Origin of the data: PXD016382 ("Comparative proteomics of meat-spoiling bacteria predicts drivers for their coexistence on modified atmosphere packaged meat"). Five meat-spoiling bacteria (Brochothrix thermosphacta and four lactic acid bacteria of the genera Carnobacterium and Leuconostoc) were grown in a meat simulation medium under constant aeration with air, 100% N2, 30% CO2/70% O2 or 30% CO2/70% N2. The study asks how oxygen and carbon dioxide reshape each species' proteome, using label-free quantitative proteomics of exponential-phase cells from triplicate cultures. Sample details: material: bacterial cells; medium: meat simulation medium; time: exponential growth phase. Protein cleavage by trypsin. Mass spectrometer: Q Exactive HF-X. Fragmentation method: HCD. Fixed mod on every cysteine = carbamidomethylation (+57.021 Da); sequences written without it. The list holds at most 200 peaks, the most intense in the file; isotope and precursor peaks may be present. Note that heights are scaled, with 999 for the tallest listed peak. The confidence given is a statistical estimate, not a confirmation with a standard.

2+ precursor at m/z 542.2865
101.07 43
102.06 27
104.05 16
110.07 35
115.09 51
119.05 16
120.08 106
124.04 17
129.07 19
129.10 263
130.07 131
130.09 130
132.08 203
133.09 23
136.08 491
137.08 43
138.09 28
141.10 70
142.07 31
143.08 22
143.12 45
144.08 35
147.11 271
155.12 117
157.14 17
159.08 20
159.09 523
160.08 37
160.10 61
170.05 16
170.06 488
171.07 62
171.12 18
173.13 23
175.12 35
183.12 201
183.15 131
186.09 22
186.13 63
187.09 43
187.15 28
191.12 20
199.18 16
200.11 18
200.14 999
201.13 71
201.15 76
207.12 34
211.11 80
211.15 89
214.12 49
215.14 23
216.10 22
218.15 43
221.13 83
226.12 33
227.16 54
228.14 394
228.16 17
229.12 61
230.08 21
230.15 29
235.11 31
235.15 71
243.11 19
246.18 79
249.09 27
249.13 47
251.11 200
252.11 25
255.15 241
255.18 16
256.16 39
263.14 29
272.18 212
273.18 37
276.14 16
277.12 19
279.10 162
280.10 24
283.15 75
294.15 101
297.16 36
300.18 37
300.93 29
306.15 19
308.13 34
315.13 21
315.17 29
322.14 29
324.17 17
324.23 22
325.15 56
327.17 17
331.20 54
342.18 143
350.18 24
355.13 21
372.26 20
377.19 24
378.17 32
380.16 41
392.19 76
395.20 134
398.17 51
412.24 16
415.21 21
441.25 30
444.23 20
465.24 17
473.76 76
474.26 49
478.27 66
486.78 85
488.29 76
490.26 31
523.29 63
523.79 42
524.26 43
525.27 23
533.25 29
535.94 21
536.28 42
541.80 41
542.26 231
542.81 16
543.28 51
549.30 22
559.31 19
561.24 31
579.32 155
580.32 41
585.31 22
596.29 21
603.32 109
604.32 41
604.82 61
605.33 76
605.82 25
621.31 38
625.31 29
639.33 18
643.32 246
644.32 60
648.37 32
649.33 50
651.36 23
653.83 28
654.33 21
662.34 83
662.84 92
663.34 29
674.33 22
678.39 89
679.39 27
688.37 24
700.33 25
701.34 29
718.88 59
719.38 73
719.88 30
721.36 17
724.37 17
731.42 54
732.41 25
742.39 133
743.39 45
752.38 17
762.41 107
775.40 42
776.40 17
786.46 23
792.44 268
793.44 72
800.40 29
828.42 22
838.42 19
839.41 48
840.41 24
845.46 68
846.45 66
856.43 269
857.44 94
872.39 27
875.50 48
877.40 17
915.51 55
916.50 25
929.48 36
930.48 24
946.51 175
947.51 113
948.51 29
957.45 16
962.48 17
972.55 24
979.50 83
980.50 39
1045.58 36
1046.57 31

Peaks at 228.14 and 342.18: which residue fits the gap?
Peak-to-peak difference 114.04; matches asparagine (N), residue mass 114.04.

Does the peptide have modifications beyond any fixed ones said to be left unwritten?
Yes, modified as follows: oxidation on M8.

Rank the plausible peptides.
NLNVTFTM[Oxidation]K
Confidence in the match: 99%

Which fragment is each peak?
104.05 [imm(M)] | 120.08 [imm(F)] | 129.10 [y1-H2O] | 130.09 [y1-NH3] | 147.11 [y1] | 200.14 [a2] | 201.15 [a2 13C] | 211.11 [b2-NH3] | 228.14 [b2] | 230.15 [y2-CH4SO] | 276.14 [y2-H2O] | 277.12 [y2-NH3] | 294.15 [y2] | 297.16 [int. NVT-H2O] | 315.17 [int. NVT] | 324.17 [b3-H2O] | 325.15 [b3-NH3] | 331.20 [y3-CH4SO] | 342.18 [b3] | 350.18 [int. TFT] | 377.19 [y3-H2O] | 395.20 [y3] | 441.25 [b4] | 478.27 [y4-CH4SO] | 524.26 [y4-H2O] | 579.32 [y5-CH4SO] | 580.32 [y5-CH4SO 13C] | 625.31 [y5-H2O] | 643.32 [y5] | 644.32 [y5 13C] | 678.39 [y6-CH4SO] | 742.39 [y6] | 743.39 [y6 13C] | 792.44 [y7-CH4SO] | 793.44 [y7-CH4SO 13C] | 838.42 [y7-H2O] | 839.41 [y7-NH3] | 840.41 [y7-NH3 13C] | 856.43 [y7] | 857.44 [y7 13C]
Likely also present: WLDYVTNKDNQVK/3 at m/z 541.62, with 246.18 [y2] | 300.18 [b2] | 415.21 [b3] | 488.29 [y4] | 603.32 [y5] | 731.42 [y6] | 845.46 [y7] | 946.51 [y8] | 1045.58 [y9]